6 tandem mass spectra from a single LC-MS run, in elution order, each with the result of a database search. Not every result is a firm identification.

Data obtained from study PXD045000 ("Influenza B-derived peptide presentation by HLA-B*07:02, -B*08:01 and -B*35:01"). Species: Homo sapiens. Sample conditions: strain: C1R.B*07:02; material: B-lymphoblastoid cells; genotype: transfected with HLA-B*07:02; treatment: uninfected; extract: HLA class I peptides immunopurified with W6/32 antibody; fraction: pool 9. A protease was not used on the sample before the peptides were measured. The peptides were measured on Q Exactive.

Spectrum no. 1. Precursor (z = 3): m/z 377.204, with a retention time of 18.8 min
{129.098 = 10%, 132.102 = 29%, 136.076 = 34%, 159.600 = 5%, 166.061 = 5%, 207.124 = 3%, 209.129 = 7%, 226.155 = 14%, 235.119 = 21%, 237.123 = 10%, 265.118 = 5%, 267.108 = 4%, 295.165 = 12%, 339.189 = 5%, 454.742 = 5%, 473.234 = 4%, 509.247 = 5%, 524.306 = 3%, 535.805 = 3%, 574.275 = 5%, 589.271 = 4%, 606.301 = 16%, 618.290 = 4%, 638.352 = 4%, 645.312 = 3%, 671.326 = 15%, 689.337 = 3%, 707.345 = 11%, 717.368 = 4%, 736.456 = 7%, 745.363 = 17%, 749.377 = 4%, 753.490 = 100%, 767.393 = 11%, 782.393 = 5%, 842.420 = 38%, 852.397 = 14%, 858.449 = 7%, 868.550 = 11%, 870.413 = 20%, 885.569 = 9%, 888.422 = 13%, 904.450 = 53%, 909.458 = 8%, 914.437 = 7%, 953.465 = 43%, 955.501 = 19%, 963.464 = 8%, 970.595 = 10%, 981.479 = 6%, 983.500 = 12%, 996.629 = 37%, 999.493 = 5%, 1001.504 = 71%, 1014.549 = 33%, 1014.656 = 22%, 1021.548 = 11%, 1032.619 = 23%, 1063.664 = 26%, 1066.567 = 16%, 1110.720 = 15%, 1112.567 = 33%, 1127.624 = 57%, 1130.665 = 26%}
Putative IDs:
  KPHENKTYL (prob. 99%)
Bonds covered: 7 of 8
From protein: Integrin alpha-4 (ITGA4, P13612)
Taxon: Homo sapiens
Order not shown by the fragments: K6-T7
Peak annotations: 132.102 is y1 | 136.076 is Imm-Y | 209.129 is b2-NH3 | 226.155 is b2 | 295.165 is y2 | 473.234 is internal ENKT | 509.247 is internal HENK | 524.306 is y4 | 589.271 is b5-NH3 | 606.301 is b5 | 638.352 is y5 | 707.345 is internal PHENKT | 717.368 is b6-NH3 | 749.377 is y6-H2O | 767.393 is y6 | 904.450 is y7 | 981.479 is b8-NH3 | 983.500 is y8-H2O | 1001.504 is y8

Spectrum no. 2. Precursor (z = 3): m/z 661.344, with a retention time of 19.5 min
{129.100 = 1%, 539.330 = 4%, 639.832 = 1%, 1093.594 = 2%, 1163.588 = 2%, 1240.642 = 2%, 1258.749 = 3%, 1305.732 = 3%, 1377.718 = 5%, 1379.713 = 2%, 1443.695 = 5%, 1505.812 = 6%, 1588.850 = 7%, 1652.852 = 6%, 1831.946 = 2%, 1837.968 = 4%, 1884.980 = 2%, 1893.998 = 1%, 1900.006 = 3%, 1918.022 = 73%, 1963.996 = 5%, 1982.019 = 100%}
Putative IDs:
  SGGKM(ox)KVNGAPREDARPVP (prob. 90%)
Bonds covered: 6 of 18
From protein: Insulin-like growth factor-binding protein 4 (IGFBP4, P22692)
Taxon: Homo sapiens
Order not shown by the fragments: S1-G2, G3-K4, N8-D14, A15-P19
Peak annotations: 539.330 is y5 | 639.832 is y12++ | 1377.718 is y13 | 1443.695 is b14 | 1505.812 is y14 | 1588.850 is y15-CH4SO | 1652.852 is y15 | 1837.968 is y17 | 1982.019 is precursor

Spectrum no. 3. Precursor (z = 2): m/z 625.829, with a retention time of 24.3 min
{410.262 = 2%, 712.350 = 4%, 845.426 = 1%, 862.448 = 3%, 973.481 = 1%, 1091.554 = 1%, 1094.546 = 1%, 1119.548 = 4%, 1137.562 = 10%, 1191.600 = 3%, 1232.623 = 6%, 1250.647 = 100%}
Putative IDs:
  RPREPPEQEL (prob. 90%)
Bonds covered: 5 of 9
From protein: Retinitis pigmentosa 9 protein (RP9, Q8TA86)
Taxon: Homo sapiens
Order not shown by the fragments: P2-R3, P5-E7, Q8-E9
Peak annotations: 410.262 is b3 | 712.350 is y6 | 845.426 is b7-NH3 | 862.448 is b7 | 973.481 is b8-NH3 | 1091.554 is a9 | 1094.546 is y9 | 1119.548 is b9 | 1250.647 is precursor

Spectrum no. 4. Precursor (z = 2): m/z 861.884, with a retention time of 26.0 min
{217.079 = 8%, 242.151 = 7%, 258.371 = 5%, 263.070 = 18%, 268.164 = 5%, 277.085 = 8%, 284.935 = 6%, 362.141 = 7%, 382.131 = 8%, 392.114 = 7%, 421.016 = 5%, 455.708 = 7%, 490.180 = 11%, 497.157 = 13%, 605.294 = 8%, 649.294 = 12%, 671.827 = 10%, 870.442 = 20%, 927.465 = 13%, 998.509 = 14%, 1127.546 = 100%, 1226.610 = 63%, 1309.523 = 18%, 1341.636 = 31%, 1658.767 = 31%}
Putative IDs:
  ATLQGRNEGAEVDM(ox)ES (prob. 90%)
Bonds covered: 7 of 15
From protein: Uncharacterized protein C9orf40 (C9orf40, Q8IXQ3)
Taxon: Homo sapiens
Order not shown by the fragments: A1-Q4, G5-E8, M14-S16
Peak annotations: 217.079 is y2-H2O | 242.151 is internal LQ | 263.070 is internal DM(ox) | 268.164 is b3-H2O | 277.085 is internal M(ox)E | 362.141 is internal VDM(ox) | 382.131 is y3 | 392.114 is internal DM(ox)E | 497.157 is y4 | 605.294 is b12-NH3++ | 870.442 is b8 | 927.465 is b9 | 998.509 is b10 | 1127.546 is b11 | 1226.610 is b12 | 1309.523 is y12 | 1341.636 is b13

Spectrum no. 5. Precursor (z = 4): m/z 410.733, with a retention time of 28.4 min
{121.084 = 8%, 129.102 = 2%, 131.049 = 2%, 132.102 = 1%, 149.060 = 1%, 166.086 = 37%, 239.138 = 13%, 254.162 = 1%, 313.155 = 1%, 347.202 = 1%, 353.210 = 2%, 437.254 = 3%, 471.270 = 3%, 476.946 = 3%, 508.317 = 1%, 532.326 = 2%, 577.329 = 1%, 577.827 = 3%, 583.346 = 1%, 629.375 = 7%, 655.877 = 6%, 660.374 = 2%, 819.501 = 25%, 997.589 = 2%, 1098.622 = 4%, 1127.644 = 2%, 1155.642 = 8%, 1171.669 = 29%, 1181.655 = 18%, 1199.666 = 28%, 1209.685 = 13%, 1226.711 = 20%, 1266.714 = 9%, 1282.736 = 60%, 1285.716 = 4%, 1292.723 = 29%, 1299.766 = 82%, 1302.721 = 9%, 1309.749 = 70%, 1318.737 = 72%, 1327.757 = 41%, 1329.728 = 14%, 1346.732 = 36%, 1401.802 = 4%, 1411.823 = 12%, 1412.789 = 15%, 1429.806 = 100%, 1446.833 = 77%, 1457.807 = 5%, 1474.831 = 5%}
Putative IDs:
  KPRFTTKRPNTFF (prob. 90%)
Bonds covered: 4 of 12
From protein: Large ribosomal subunit protein eL20 (RPL18A, Q02543)
Taxon: Homo sapiens
Order not shown by the fragments: K1-R8, P9-N10
Peak annotations: 166.086 is y1 | 313.155 is y2 | 508.317 is b8++ | 655.877 is b11-NH3++ | 1209.685 is b10-NH3 | 1226.711 is b10 | 1299.766 is a11 | 1309.749 is b11-H2O | 1327.757 is b11 | 1446.833 is a12 | 1457.807 is b12-NH3 | 1474.831 is b12

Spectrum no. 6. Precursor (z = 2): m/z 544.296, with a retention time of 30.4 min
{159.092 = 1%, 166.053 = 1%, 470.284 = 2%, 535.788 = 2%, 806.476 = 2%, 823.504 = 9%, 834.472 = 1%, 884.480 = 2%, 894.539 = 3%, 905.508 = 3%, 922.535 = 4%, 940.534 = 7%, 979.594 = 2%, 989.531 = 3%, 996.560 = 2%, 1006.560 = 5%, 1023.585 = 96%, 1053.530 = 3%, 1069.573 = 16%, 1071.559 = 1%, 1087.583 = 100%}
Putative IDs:
  WPRVRGVAM(ox) (prob. 60%)
Peak annotations: 159.092 is Imm-W | 166.053 is y1 | 535.788 is precursor-NH3++ | 834.472 is b7-NH3 | 884.480 is y8-NH3 | 894.539 is a8 | 905.508 is b8-NH3 | 922.535 is b8 | 1087.583 is precursor